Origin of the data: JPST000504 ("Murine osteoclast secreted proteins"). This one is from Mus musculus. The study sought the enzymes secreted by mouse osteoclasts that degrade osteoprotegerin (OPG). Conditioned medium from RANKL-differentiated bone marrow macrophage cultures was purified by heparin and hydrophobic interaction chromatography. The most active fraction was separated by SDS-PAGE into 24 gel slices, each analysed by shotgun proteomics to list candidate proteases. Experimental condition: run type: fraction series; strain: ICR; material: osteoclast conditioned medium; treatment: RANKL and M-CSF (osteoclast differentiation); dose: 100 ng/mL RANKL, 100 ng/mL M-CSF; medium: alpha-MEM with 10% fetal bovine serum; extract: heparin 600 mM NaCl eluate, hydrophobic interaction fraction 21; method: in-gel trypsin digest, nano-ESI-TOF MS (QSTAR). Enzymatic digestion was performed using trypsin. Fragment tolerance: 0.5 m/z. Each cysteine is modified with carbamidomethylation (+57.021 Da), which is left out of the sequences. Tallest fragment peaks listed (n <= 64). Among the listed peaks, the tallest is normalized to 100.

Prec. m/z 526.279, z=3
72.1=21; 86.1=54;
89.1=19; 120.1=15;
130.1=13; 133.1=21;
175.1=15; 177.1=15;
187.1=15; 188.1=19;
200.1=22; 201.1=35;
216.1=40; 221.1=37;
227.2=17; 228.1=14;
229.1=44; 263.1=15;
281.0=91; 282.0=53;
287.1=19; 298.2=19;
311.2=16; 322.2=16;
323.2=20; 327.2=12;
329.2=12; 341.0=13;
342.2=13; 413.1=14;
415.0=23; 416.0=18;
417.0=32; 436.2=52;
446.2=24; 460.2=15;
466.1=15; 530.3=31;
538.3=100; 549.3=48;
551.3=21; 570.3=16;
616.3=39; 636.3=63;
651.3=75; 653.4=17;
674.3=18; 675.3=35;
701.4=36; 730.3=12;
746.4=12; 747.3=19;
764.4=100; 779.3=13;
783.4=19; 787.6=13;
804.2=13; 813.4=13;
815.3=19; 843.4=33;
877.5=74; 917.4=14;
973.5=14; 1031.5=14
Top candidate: LDVQFSGLAKGDAVR at M+1
Match confidence: high
Not ruled out: WKKSGSLLQLTCR, very low
Different peptides fit this precursor.
Chemical formula: C69H114N20O22
Monoisotopic mass: 1574.8417 Da
Share of listed intensity explained: 24%
Observed mass: 1575.815 Da (M+1 peak)
Order taken from the database: L1-D2, Q4-F5, S6-G7, L8-A9, A13-V14
What each peak is (top candidate): 175.1 y1 +R | 460.2 y4 +DAV | 323.2 y6^2+ +KG | 973.5 y10 | 417.0 y12^3+ +QF | 674.3 y13^2+ +V | 229.1 b2 +LD | 747.3 b7 | 466.1 b9^2+ +LA | 530.3 b10^2+ +K | 616.3 b12^2+ +GD | 701.4 b14^2+ +AV | 327.2 y3-H2O | 201.1 a2 | 72.1 immonium V | 86.1 immonium L/I | 120.1 immonium F